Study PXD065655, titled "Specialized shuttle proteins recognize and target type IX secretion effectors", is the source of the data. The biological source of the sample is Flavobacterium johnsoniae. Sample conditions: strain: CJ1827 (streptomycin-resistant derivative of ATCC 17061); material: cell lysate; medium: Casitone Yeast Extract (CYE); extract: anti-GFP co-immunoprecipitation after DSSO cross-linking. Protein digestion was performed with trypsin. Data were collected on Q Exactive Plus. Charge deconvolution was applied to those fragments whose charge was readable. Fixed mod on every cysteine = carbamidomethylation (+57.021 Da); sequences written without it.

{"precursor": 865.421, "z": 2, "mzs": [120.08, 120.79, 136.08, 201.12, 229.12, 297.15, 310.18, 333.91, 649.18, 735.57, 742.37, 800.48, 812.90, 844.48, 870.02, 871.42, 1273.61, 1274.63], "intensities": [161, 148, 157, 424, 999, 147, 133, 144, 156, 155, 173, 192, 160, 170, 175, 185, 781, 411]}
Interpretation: EVVEPAYAEIGN(deam)YFK
Certainty: medium
Observed mass: 1728.827 Da
What each peak is: 742.37 y6; 871.42 y7; 229.12 b2; 1273.61 b12; 310.18 b3-H2O; 201.12 a2; 120.08 immonium F; 136.08 immonium Y